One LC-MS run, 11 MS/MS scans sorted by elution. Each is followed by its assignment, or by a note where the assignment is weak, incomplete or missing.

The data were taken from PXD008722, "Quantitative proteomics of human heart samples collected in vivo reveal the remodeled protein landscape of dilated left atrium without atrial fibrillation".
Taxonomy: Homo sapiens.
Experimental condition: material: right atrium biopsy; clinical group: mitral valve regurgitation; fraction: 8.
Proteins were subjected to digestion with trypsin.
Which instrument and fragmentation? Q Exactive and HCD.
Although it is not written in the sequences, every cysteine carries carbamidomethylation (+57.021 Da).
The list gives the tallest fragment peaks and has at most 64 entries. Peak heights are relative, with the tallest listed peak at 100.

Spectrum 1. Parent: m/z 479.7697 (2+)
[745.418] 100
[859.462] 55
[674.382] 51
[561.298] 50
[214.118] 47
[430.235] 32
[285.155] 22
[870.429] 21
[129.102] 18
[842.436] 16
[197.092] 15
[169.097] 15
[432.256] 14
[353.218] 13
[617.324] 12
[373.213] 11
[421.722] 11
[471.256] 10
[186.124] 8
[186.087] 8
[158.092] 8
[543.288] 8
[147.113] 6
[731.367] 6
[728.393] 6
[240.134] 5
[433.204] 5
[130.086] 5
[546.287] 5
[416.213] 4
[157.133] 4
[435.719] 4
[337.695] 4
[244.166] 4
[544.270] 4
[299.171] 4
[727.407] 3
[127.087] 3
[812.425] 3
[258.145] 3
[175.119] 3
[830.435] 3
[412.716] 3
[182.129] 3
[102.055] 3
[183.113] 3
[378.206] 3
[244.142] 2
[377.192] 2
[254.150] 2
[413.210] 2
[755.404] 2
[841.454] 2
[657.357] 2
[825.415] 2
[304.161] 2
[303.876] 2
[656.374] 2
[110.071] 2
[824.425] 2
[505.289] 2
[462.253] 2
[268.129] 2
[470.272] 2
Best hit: VNAIEREK (confidence 99%)
Matched intensity: 79% | Source protein: Dystrophin (DMD, P11532) | Protein positions: 763-770
Annotated peaks:
147.113  y1
432.256  y3
561.298  y4
674.382  y5
337.695  y5 2+
745.418  y6
373.213  y6 2+
859.462  y7
430.235  y7 2+
214.118  b2
285.155  b3
812.425  b7
129.102  y1-H2O
130.086  y1-NH3
258.145  y2-H2O
543.288  y4-H2O
544.270  y4-NH3
656.374  y5-H2O
657.357  y5-NH3
727.407  y6-H2O
728.393  y6-NH3
841.454  y7-H2O
842.436  y7-NH3
421.722  y7-NH3 2+
197.092  b2-NH3
268.129  b3-NH3
186.124  a2
471.256  parent-NH3 2+
158.092  NA-CO internal
186.087  NA internal
299.171  NAI internal
470.272  AIER internal
102.055  immonium E

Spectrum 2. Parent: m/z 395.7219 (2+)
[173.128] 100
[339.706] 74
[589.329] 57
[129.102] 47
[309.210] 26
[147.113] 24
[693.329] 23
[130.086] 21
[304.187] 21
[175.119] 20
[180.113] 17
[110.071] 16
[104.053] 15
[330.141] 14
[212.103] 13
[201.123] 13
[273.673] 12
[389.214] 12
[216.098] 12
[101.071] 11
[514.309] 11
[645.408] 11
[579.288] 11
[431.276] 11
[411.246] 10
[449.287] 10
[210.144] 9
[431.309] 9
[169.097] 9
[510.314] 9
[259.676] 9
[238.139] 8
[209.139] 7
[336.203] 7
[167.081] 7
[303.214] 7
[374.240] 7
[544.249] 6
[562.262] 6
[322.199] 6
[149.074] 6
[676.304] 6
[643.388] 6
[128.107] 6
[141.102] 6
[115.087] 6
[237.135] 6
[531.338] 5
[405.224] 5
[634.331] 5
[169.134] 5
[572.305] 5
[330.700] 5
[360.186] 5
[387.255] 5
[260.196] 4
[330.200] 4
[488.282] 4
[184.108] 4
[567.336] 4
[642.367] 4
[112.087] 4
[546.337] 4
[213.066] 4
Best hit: MAGRTVR (confidence 45%); TVSENLK (confidence 15%)
Another sequence also explains some of the peaks.
Annotated peaks, assuming the first:
175.119  y1
531.338  y4
330.200  y6 2+
514.309  y4-NH3
642.367  y6-NH3
104.053  immonium M
112.087  immonium R-NH3

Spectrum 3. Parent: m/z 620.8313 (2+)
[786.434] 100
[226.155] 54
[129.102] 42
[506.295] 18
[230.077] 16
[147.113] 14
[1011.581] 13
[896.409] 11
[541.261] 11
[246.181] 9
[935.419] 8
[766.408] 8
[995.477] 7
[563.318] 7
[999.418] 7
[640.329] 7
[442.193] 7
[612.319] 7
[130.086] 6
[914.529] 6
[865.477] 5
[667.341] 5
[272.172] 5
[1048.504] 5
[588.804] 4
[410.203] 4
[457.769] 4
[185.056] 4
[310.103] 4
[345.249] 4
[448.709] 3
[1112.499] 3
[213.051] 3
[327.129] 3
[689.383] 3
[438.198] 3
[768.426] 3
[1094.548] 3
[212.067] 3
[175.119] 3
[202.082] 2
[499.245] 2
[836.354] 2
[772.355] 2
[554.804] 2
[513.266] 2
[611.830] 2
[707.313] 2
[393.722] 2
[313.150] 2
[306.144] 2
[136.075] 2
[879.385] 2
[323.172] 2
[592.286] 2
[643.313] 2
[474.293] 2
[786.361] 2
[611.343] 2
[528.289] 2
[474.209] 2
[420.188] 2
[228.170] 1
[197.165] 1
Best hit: DNPKPSQEVVK (confidence 99%)
Matched intensity: 82% | Source protein: Histone-lysine N-methyltransferase SMYD1 (SMYD1, Q8NB12) | Protein positions: 293-303
Annotated peaks:
147.113  y1
246.181  y2
345.249  y3
474.293  y4
689.383  y6
786.434  y7
393.722  y7 2+
914.529  y8
457.769  y8 2+
1011.581  y9
506.295  y9 2+
563.318  y10 2+
230.077  b2
327.129  b3
896.409  b8
448.709  b8 2+
995.477  b9
1094.548  b10
129.102  y1-H2O
130.086  y1-NH3
228.170  y2-H2O
768.426  y7-H2O
554.804  y10-NH3 2+
212.067  b2-H2O
213.051  b2-NH3
310.103  b3-NH3
438.198  b4-NH3
879.385  b8-NH3
202.082  a2
611.830  parent-H2O 2+
612.319  parent-NH3 2+
226.155  PK internal
313.150  PSQ internal
442.193  PSQE internal
541.261  PSQEV internal
640.329  PSQEVV internal
667.341  PKPSQE internal

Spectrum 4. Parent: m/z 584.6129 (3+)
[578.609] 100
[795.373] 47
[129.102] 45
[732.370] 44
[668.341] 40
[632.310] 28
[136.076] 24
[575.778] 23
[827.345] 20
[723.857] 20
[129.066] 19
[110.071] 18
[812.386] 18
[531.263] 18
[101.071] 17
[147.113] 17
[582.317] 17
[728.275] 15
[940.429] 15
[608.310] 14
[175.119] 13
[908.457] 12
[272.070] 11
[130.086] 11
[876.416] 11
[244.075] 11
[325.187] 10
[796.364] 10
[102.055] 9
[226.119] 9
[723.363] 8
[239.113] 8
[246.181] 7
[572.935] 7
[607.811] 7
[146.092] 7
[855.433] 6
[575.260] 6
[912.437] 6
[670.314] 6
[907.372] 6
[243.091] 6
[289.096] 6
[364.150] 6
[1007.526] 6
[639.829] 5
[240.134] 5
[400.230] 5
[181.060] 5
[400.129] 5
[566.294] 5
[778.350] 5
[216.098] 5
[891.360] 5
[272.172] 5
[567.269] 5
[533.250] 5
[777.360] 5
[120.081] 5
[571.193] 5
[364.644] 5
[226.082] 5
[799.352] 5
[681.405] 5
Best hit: QCQGDRVIYTNNQR (confidence 99%)
Matched intensity: 62% | Source protein: Plasmalemma vesicle-associated protein (PLVAP, Q9BX97) | Protein positions: 118-131
Annotated peaks:
175.119  y1
531.263  y4
632.310  y5
795.373  y6
908.457  y7
1007.526  y8
582.317  y9 2+
639.829  y10 2+
668.341  y11 2+
732.370  y12 2+
812.386  y13 2+
289.096  b2
777.360  y6-H2O
778.350  y6-NH3
723.363  y12-H2O 2+
723.857  y12-NH3 2+
272.070  b2-NH3
400.129  b3-NH3
571.193  b5-H2O
728.275  b6-NH3
364.150  b6-H2O 2+
364.644  b6-NH3 2+
827.345  b7-NH3
940.429  b8-NH3
101.071  a1
578.609  parent-H2O 3+
876.416  parent 2+
216.098  TN internal
136.076  immonium Y

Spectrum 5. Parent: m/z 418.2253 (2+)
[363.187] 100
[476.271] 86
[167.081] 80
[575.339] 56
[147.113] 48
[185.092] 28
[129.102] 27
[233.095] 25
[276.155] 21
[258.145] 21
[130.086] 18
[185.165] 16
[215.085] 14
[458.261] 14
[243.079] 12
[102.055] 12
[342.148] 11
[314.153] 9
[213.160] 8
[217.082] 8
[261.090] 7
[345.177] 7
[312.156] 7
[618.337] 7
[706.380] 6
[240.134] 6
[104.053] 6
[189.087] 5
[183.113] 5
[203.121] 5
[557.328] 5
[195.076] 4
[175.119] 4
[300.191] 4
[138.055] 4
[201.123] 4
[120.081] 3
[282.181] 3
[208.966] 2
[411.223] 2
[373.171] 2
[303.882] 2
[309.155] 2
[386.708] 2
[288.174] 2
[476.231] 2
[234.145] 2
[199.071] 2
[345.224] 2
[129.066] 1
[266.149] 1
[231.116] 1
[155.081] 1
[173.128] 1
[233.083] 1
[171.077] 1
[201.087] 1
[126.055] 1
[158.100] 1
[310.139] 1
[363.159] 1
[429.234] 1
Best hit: none found

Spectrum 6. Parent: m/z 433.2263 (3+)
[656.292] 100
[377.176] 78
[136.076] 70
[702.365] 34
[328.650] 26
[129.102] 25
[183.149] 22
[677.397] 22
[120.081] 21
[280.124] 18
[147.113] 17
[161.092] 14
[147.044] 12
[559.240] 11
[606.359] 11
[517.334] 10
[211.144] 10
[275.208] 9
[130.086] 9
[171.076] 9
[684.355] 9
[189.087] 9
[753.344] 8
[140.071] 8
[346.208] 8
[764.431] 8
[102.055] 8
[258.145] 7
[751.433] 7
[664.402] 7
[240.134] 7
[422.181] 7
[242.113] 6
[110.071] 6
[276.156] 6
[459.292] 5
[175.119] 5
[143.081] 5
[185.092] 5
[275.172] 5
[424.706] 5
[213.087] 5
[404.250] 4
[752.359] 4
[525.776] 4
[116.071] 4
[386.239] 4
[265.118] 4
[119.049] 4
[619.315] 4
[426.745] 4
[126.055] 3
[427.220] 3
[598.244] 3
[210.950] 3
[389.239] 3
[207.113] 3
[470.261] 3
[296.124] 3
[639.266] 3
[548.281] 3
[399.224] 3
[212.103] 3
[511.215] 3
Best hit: QTESTSFLEKK (confidence 90%)
Matched intensity: 19% | Source protein: Proteasome subunit alpha type-6 (PSMA6, P60900) | Protein positions: 172-182
Annotated peaks:
147.113  y1
275.208  y2
404.250  y3
517.334  y4
664.402  y5
751.433  y6
426.745  y7 2+
470.261  y8 2+
129.102  y1-H2O
130.086  y1-NH3
386.239  y3-H2O
525.776  y9-H2O 2+
212.103  b2-H2O
213.087  b2-NH3
427.220  parent-H2O 3+
102.055  immonium E
120.081  immonium F

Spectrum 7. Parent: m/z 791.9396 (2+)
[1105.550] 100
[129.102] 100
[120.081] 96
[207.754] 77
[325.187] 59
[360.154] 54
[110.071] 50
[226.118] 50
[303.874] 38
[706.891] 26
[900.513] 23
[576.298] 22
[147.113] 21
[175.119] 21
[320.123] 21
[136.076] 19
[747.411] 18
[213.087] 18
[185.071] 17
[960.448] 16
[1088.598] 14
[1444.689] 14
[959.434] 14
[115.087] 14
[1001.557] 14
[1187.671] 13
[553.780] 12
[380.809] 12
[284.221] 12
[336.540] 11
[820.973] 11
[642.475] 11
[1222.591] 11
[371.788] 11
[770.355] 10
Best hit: none found

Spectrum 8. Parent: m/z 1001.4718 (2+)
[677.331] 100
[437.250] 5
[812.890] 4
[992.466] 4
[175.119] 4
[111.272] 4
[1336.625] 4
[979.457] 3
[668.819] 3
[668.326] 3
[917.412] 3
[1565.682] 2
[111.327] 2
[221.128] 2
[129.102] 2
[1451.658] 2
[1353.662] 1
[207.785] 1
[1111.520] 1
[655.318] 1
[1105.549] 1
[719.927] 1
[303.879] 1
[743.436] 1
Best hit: TFEGVDPQTTSMRDVYR (confidence 90%)
Matched intensity: 87% | Source protein: Rab GDP dissociation inhibitor alpha (GDI1, P31150) | Protein positions: 157-173
Annotated peaks:
175.119  y1
437.250  y3
1353.662  y11
677.331  y11 2+
812.890  y14 2+
1565.682  b14
1111.520  y9-NH3
1336.625  y11-NH3
668.326  y11-H2O 2+
668.819  y11-NH3 2+
1451.658  y12-NH3
221.128  a2
992.466  parent-H2O 2+

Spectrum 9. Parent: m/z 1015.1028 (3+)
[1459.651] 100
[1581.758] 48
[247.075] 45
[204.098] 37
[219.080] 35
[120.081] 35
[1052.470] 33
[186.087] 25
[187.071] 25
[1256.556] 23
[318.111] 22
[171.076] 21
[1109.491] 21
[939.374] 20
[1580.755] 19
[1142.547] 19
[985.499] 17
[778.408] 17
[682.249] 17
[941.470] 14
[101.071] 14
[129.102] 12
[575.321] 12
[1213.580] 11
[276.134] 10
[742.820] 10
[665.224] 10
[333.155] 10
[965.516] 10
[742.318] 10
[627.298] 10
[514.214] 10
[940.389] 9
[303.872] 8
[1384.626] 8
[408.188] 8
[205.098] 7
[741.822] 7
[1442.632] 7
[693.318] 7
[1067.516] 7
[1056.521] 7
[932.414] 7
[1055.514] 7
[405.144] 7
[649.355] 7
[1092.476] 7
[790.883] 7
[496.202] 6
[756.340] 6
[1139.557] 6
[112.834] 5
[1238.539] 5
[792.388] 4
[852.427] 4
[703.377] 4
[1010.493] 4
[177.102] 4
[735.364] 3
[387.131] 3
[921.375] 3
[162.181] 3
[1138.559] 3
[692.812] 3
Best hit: no confident match

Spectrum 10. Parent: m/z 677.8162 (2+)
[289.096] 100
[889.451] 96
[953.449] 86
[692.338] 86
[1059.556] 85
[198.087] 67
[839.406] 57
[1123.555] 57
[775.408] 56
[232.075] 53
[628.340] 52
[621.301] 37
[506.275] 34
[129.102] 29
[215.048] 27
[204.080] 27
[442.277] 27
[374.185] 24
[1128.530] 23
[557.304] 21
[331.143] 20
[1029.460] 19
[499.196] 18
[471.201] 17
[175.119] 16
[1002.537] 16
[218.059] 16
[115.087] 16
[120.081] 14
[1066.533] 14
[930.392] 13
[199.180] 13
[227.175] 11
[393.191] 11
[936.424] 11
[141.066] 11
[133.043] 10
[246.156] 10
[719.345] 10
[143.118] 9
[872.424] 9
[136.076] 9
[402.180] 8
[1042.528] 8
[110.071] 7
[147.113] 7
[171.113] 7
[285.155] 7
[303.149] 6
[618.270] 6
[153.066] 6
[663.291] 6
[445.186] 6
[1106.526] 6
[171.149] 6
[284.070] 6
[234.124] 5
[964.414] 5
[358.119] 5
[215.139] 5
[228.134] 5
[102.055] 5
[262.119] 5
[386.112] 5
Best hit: ACGLNFADLM[Oxidation]AR (confidence 99%)
Matched intensity: 76% | Source protein: Synaptic vesicle membrane protein VAT-1 homolog (VAT1, Q99536) | Protein positions: 85-96
Annotated peaks:
175.119  y1
246.156  y2
393.191  y3
506.275  y4
621.301  y5
692.338  y6
839.406  y7
953.449  y8
1066.533  y9
1123.555  y10
232.075  b2
289.096  b3
402.180  b4
663.291  b6
442.277  y4-CH4SO
557.304  y5-CH4SO
628.340  y6-CH4SO
775.408  y7-CH4SO
889.451  y8-CH4SO
936.424  y8-NH3
1002.537  y9-CH4SO
1059.556  y10-CH4SO
1106.526  y10-NH3
499.196  b5-NH3
204.080  a2
374.185  a4
143.118  GL-CO internal
171.113  GL internal
218.059  CG internal
228.134  LN internal
234.124  NF-CO internal
262.119  NF internal
285.155  GLN internal
331.143  CGL internal
445.186  CGLN internal
120.081  immonium F
133.043  immonium C(cam)

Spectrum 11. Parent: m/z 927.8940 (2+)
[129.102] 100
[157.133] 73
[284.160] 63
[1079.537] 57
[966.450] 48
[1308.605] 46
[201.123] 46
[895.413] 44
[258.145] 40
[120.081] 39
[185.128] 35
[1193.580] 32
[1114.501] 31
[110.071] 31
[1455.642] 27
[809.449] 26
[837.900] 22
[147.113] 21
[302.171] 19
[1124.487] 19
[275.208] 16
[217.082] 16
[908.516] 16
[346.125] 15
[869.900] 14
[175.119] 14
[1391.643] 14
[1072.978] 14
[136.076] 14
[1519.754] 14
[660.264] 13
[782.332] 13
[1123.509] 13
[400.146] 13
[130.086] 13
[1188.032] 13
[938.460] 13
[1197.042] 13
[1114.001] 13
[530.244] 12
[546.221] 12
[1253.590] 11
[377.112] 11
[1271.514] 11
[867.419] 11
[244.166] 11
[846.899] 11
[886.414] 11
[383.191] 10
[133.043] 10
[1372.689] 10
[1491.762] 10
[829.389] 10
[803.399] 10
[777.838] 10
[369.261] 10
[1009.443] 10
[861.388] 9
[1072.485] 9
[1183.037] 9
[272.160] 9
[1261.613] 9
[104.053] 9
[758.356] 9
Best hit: no peptide assigned